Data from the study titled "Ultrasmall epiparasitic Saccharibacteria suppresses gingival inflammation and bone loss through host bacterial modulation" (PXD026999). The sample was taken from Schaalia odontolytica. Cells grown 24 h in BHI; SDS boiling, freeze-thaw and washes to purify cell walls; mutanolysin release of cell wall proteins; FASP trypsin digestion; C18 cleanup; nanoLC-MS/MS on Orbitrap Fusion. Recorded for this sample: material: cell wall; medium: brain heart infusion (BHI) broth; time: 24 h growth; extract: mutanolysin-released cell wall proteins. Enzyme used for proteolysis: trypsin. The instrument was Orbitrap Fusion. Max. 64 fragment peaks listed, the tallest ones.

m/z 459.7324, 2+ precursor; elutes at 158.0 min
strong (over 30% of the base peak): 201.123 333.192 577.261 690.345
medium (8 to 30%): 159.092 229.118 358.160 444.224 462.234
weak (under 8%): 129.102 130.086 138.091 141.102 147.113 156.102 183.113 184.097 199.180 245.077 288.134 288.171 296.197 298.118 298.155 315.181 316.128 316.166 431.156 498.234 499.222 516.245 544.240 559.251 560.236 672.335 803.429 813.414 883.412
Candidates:
1. DLLDEWK | 99%
PTMs: none; Intensity explained: 91%; Measured neutral mass: 917.450 Da; Stretches of unproven order: none
Peak assignments: 129.10 [y1-H2O+], 130.09 [y1-NH3+], 147.11 [y1+], 159.09 [W immonium], 201.12 [a2+], 229.12 [b2+], 245.08 [int. DE], 288.13 [int. EW-CO], 298.12 [int. EW-H2O], 315.18 [y2-H2O+], 316.13 [int. EW], 316.17 [y2-NH3+], 333.19 [y2+], 358.16 [int. LDE], 431.16 [int. DEW], 444.22 [y3-H2O+], 462.23 [y3+], 544.24 [int. LDEW], 559.25 [y4-H2O+], 560.24 [y4-NH3+], 577.26 [y4+], 672.34 [y5-H2O+], 690.35 [y5+], 803.43 [y6+]